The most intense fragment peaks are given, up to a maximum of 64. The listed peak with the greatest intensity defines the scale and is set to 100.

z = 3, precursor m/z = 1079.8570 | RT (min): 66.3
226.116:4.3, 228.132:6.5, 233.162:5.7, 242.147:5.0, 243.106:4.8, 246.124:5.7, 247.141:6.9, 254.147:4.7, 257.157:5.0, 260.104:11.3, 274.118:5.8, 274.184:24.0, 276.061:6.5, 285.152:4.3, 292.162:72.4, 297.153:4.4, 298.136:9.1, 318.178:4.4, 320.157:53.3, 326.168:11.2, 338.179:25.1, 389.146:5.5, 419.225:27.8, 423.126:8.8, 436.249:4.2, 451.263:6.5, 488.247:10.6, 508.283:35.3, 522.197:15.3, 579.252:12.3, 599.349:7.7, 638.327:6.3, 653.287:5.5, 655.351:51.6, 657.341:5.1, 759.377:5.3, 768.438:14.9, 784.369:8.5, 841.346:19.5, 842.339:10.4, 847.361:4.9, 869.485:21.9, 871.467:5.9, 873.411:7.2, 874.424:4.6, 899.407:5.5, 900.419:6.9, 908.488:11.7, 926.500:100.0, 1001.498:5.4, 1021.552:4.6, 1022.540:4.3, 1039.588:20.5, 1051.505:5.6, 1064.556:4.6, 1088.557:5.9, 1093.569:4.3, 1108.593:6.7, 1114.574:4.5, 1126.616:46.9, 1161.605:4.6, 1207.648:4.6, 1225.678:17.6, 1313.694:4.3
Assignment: [Carbamidomethyl]-YVVC[Carbamidomethyl]FDPLDGSSNIDC[Carbamidomethyl]LVSIGTIFGIYR, favoured
Precursor neutral mass: 3236.549 Da
Assignments: 338.179 y(2) +YR; 451.263 y(3) +I; 508.283 y(4) +G; 655.351 y(5) +F; 768.438 y(6) +I; 869.485 y(7) +T; 926.500 y(8) +G; 1039.588 y(9) +I; 1126.616 y(10) +S; 1225.678 y(11) +V; 320.157 b(2) +[Carbamidomethyl]-YV; 419.225 b(3) +V; 579.252 b(4) +C[Carbamidomethyl]; 841.346 b(6) +FD; 638.327 y(5)-NH3; 908.488 y(8)-H2O; 292.162 a(2); 228.132 int(NI); 246.124 int(C[Carbamidomethyl]L-CO); 260.104 int(VC[Carbamidomethyl]); 274.118 int(C[Carbamidomethyl]L); 276.061 int(DC[Carbamidomethyl]); 318.178 int(IFG); 326.168 int(DPL); 389.146 int(IDC[Carbamidomethyl]); 522.197 int(VC[Carbamidomethyl]FD)

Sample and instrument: The digestion used trypsin. Dissociation method: HCD.